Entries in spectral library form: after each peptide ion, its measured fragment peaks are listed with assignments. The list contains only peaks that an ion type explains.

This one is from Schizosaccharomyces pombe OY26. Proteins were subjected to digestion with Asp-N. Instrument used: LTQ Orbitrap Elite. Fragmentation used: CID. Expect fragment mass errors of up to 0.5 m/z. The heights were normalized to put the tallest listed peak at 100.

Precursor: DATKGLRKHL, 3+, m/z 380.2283
159.01	16	a2
187.00	8	b2
269.11	8	y2
342.12	62	y9+++
426.51	11	y7++
435.87	18	b8++
476.84	100	y8++
495.49	26	b9-H2O++
504.75	20	b9++
ID confidence: 99%

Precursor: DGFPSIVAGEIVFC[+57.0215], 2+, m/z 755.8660
326.21	49	y2
538.41	30	y4
617.48	20	b6
667.36	13	y5
716.53	36	b7
724.47	34	y6
787.67	32	b8
795.51	62	y7
894.40	70	y8
973.42	31	b10
1086.47	25	b11
1185.57	100	b12
1186.76	37	b12 13C
1191.69	20	y11
1332.74	39	b13
1333.77	13	b13 13C
ID confidence: 99%

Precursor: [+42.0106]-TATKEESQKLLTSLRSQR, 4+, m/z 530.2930
473.17	46	y12+++
480.97	80	y8++
537.47	100	y9++
559.25	27	y14+++
635.73	52	y16+++
659.35	76	y5
702.32	9	b6
709.20	11	y12++
ID confidence: 99%